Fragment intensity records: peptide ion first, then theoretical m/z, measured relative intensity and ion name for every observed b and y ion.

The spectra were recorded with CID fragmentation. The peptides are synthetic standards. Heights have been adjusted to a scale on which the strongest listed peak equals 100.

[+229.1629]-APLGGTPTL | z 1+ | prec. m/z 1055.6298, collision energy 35
301.2073 4 b1
330.2024 3 y3
398.2601 5 b2
511.3441 13 b3
545.2930 1 y6
568.3656 13 b4
625.3871 21 b5
726.4348 100 b6
755.4298 75 y8
823.4875 20 b7
924.5352 36 b8

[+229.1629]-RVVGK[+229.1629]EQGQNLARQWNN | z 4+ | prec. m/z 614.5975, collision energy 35
247.1037 1 y2
376.5815 19 b6^3+
419.2677 3 b7^3+
433.1830 1 y3
438.2749 4 b8^3+
480.9611 21 b9^3+
499.8474 2 b5^2+
508.2570 1 y8^2+
518.9754 44 b10^3+
556.6701 22 b11^3+
561.2416 1 y4
564.3687 4 b6^2+
572.2863 2 y9^2+
580.3491 15 b12^3+
584.4081 2 b3
600.7971 2 y10^2+
628.3979 3 b7^2+
632.3828 13 b13^3+
656.9087 3 b8^2+
675.0690 16 b14^3+
717.3427 5 y5
720.9380 8 b9^2+
729.3477 2 y12^2+
737.0955 35 b15^3+
775.1097 100 b16^3+
777.9595 14 b10^2+
788.3798 11 y6
834.5015 2 b11^2+
870.0200 1 b12^2+
901.4639 2 y7
998.6875 4 b5
1012.0999 1 b14^2+
1015.5068 2 y8

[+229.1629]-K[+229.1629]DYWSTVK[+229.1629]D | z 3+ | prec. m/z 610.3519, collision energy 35
294.2177 4 b1^2+
351.7312 100 b2^2+
433.2628 23 b3^2+
491.3027 19 y2
526.3025 23 b4^2+
569.8185 12 b5^2+
587.4281 3 b1
590.3711 10 y3
620.3423 13 b6^2+
669.8765 14 b7^2+
691.4188 13 y4
702.4550 6 b2
778.4508 27 y5
865.5184 4 b3
964.5301 8 y6
1051.5977 2 b4
1127.5934 19 y7
1242.6204 2 y8
1338.7458 1 b7

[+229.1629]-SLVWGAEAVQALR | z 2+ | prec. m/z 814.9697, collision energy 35
288.2030 2 y2
317.2022 23 b1
359.2401 3 y3
430.2863 50 b2
487.2987 13 y4
529.3547 75 b3
586.3671 7 y5
657.4042 34 y6
715.4340 32 b4
772.4555 18 b5
786.4468 13 y7
843.4926 14 b6
857.4839 12 y8
914.5054 67 y9
972.5352 25 b7
1043.5723 18 b8
1100.5847 100 y10
1142.6407 15 b9
1199.6531 34 y11
1270.6993 8 b10
1312.7372 16 y12
1341.7365 7 b11
1454.8204 8 b12

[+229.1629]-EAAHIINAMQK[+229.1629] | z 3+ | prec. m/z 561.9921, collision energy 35
318.1910 3 y3^2+
319.6766 69 b4^2+
353.7096 1 y4^2+
376.2757 100 y1
410.7310 2 y5^2+
430.2499 2 b2
432.7607 39 b6^2+
467.2731 6 y6^2+
489.7821 49 b7^2+
501.2870 13 b3
504.3343 55 y2
523.8151 5 y7^2+
525.3007 93 b8^2+
590.8209 24 b9^2+
592.3446 3 y8^2+
635.3748 41 y3
638.3459 26 b4
654.8502 24 b10^2+
706.4119 22 y4
751.4300 11 b5
820.4548 43 y5
864.5141 5 b6
933.5389 12 y6

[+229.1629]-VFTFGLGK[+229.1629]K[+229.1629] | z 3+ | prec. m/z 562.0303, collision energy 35
188.6415 1 y1^2+
329.2386 18 b1
367.2704 3 y2^2+
376.2757 9 y1
395.7812 12 y3^2+
452.3232 7 y4^2+
476.3070 10 b2
480.8340 13 y5^2+
554.3682 9 y6^2+
577.3547 7 b3
604.8920 16 y7^2+
654.9077 13 b8^2+
678.4262 100 y8^2+
724.4232 6 b4
733.5336 3 y2
781.4446 7 b5
790.5551 7 y3
894.5287 6 b6
951.5501 3 b7
960.6606 4 y5
1107.7290 1 y6

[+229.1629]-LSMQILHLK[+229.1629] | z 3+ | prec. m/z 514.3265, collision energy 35
343.2543 2 b1
376.2757 95 y1
426.7971 2 y5^2+
430.2863 7 b2
489.3598 100 y2
490.8264 27 y6^2+
526.8098 34 b7^2+
561.3268 13 b3
583.3519 9 b8^2+
599.8626 2 y8^2+
626.4187 89 y3
689.3854 52 b4
739.5027 14 y4
802.4694 52 b5
852.5869 2 y5
915.5535 56 b6

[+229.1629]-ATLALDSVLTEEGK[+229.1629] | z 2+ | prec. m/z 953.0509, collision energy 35
301.2073 8 b1
376.2757 6 y1
402.2550 18 b2
433.2972 29 y2
515.3391 28 b3
562.3398 21 y3
586.3762 45 b4
691.3824 16 y4
699.4603 25 b5
792.4301 40 y5
814.4872 100 b6
901.5192 22 b7
905.5141 49 y6
1000.5876 19 b8
1004.5825 14 y7
1091.6146 94 y8
1113.6716 26 b9
1206.6415 39 y9
1214.7194 7 b10
1319.7256 27 y10
1343.7620 7 b11
1390.7627 26 y11
1472.8046 12 b12
1503.8468 9 y12
1529.8260 3 b13
1604.8944 11 y13

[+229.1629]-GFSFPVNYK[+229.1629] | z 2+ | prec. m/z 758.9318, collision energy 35
287.1917 7 b1
376.2757 19 y1
425.2552 1 y5^2+
434.2601 15 b2
521.2921 27 b3
539.3391 15 y2
653.3820 22 y3
668.3605 61 b4
752.4504 6 y4
765.4133 2 b5
849.5032 100 y5
864.4817 12 b6
978.5247 14 b7
996.5716 20 y6
1083.6036 18 y7
1141.5880 15 b8
1230.6720 5 y8

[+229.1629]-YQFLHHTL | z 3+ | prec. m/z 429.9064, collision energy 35
132.1019 4 y1
185.6079 1 y3^2+
233.1496 22 y2
254.1373 9 y4^2+
310.6794 12 y5^2+
370.2085 13 y3
384.2136 6 y6^2+
393.2336 8 b1
459.7554 13 b5^2+
507.2674 65 y4
521.2921 74 b2
528.2849 95 b6^2+
578.8087 100 b7^2+
620.3515 20 y5
668.3605 73 b3
767.4199 6 y6
781.4446 10 b4
918.5035 15 b5

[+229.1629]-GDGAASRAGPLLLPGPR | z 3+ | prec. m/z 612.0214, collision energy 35
270.1686 1 y5^2+
272.1717 1 y2
287.1917 2 b1
329.1932 1 y3
402.2186 34 b2
422.7274 18 b7^2+
426.2459 27 y4
431.7791 4 y8^2+
458.2459 2 b8^2+
459.2401 3 b3
486.7567 6 b9^2+
495.8084 1 y10^2+
530.2772 10 b4
535.2830 1 b10^2+
539.3300 13 y5
573.8589 5 y11^2+
591.8251 19 b11^2+
601.3143 12 b5
648.3671 38 b12^2+
652.4141 13 y6
688.3463 8 b6
704.9091 88 b13^2+
716.9228 100 y15^2+
753.4355 3 b14^2+
765.4981 6 y7
774.4363 5 y16^2+
781.9462 13 b15^2+
830.4726 9 b16^2+
862.5509 13 y8
919.5724 12 y9
990.6095 15 y10

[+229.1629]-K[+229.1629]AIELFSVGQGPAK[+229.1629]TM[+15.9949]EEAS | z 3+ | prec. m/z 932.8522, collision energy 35
329.7362 4 b2^2+
386.2783 6 b3^2+
435.1722 1 y4
450.7996 24 b4^2+
507.3416 27 b5^2+
556.2787 3 y8^2+
580.8758 37 b6^2+
582.2076 4 y5
587.4281 5 b1
604.8052 11 y9^2+
624.3918 52 b7^2+
633.3159 17 y10^2+
658.4652 5 b2
673.9260 34 b8^2+
683.2552 17 y6
697.3452 14 y11^2+
702.4368 56 b9^2+
725.8559 18 y12^2+
766.4661 79 b10^2+
771.5493 6 b3
775.3901 3 y13^2+
794.9768 100 b11^2+
818.9061 5 y14^2+
843.5032 6 b12^2+
879.0217 21 b13^2+
892.4403 27 y15^2+
900.5919 29 b4
1013.6760 12 b5
1040.5132 14 y7
1057.6506 80 b14^2+
1070.0457 1 y18^2+
1105.5642 1 y19^2+
1108.1746 22 b15^2+
1111.5503 3 y8
1160.7444 22 b6
1181.6923 10 b16^2+
1208.6030 40 y9
1246.2135 6 b17^2+
1247.7764 16 b7
1265.6245 45 y10
1310.7349 2 b18^2+
1346.8448 19 b8
1393.6831 4 y11
1403.8662 11 b9
1450.7045 26 y12
1531.9248 17 b10
1549.7729 3 y13
1588.9463 9 b11
1636.8049 4 y14

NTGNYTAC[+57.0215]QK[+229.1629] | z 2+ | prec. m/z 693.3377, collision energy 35
216.0979 5 b2
273.1194 5 b3
376.2757 49 y1
387.1623 13 b4
418.7285 5 y5^2+
500.2602 5 y6^2+
504.3343 41 y2
550.2256 36 b5
557.2816 6 y7^2+
585.7924 49 y8^2+
636.3162 30 y9^2+
651.2733 14 b6
664.3650 98 y3
722.3104 5 b7
735.4021 76 y4
836.4498 100 y5
882.3411 5 b8
999.5131 33 y6
1010.3996 6 b9
1113.5560 6 y7
1170.5775 10 y8

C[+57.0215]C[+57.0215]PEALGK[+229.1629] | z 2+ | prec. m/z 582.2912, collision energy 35
321.0686 31 b2
376.2757 9 y1
418.1213 1 b3
422.2605 22 y6^2+
433.2972 64 y2
502.2758 4 y7^2+
546.3813 27 y3
547.1639 13 b4
617.4184 14 y4
618.2010 18 b5
731.2851 38 b6
746.4610 3 y5
788.3066 5 b7
843.5137 100 y6